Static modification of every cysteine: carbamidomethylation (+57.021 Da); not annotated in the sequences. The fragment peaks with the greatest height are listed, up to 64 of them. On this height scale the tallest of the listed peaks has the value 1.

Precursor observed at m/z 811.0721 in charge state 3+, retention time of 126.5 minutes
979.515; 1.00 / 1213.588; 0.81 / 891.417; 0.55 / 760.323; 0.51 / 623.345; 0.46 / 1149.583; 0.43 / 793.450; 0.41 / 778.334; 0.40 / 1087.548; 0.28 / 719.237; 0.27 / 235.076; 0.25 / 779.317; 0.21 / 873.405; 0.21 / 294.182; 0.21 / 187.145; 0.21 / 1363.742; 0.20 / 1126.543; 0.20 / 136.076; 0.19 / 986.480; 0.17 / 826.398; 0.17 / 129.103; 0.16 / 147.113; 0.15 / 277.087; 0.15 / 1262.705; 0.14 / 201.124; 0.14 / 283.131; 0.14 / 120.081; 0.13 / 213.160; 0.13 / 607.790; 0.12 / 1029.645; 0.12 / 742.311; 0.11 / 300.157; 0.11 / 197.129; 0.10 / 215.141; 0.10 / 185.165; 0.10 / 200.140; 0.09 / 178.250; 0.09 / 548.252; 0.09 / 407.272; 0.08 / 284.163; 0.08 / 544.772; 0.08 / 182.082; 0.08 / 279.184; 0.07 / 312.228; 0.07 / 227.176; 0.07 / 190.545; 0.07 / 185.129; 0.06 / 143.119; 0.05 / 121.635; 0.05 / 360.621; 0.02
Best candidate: M(ox)ETVETAIITISM(ox)GEGISEIFK - 0.99
Calculated monoisotopic mass: 2430.1910 Da
Share of listed intensity explained: 71%
Protein: Uncharacterized protein SAV1226 (SAV1226, Q99UP2)
Residues: 328-349
Observed mass: 2430.194 Da
Residues whose order the peaks leave open: M1-E2, T3-A7, I9-I11, G14-E15, G16-I17, S18-E19
Interpreted peaks:
immonium F 120.081
y1-H2O 129.103
y1 147.113
internal-AI 185.129
internal-IT-CO 187.145
internal-IT-H2O 197.129
internal-TV 201.124
internal-IT 215.141
internal-II 227.176
internal-SM(ox) 235.076
b2 277.087
y2 294.182
internal-EGI 300.157
y3 407.272
y5 623.345
b7-H2O 760.323
b7 778.334
y7 793.450
b8-H2O 873.405
b8 891.417
y9 979.515
b10-H2O 1087.548
y10 1126.543
y11-CH4SO 1149.583
y11 1213.588

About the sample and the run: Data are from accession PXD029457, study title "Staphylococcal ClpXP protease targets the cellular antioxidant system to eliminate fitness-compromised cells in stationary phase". Derived from Staphylococcus aureus. The protease used was trypsin. The experiment used Orbitrap Fusion Lumos as its mass spectrometer.